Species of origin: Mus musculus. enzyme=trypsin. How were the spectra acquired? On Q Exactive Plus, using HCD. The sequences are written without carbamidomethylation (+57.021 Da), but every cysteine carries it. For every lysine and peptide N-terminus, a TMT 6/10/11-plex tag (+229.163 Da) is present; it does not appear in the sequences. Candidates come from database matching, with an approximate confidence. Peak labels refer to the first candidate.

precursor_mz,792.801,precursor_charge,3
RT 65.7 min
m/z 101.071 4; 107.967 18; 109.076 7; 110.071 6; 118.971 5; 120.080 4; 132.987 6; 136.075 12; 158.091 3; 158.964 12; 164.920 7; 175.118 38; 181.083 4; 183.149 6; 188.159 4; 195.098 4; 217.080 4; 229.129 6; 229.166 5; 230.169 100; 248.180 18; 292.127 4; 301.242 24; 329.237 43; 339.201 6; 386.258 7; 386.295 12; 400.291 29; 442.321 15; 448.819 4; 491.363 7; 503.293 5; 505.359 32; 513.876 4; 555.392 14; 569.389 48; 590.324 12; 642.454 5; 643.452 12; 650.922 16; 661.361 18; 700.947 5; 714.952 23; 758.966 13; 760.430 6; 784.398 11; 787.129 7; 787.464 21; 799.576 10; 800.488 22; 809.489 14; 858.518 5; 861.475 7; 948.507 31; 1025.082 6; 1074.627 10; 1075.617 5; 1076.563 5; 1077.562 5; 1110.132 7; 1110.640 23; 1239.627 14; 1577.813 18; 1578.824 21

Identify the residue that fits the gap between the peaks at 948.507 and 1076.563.
The gap equals 128.056 and corresponds to glutamine (Q), which has a residue mass of 128.059.

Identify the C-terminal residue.
Arginine, symbol R.

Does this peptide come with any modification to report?
No modification to report.

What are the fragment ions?
* 175.118 = y1 +R
* 503.293 = y5
* 590.324 = y6 +S
* 661.361 = y7 +A
* 760.430 = y8 +V
* 861.475 = y9 +T
* 948.507 = y10 +S
* 1076.563 = y11 +Q
* 1239.627 = y12 +Y
* 1577.813 = y15 +PLQ
* 329.237 = b1 +V
* 442.321 = b2 +I
* 799.576 = b3 +K
* 400.291 = b3 2+
* 448.819 = b4 2+ +P
* 505.359 = b5 2+ +L
* 569.389 = b6 2+ +Q
* 650.922 = b7 2+ +Y
* 714.952 = b8 2+ +Q
* 858.518 = b11 2+ +STV
* 158.091 = y1-NH3
* 229.129 = y2-NH3
* 301.242 = a1
* 787.129 = p-NH3 3+
* 292.127 = QY internal
* 339.201 = PLQ internal
* 101.071 = immonium Q
* 136.075 = immonium Y
* 230.169 = cleaved tag
* 1077.562 = y11 isotope
* 1578.824 = y15 isotope

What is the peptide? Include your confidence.
#1 VIKPLQYQSTVASGTVAR - high

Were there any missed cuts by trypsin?
Missed sites: 0.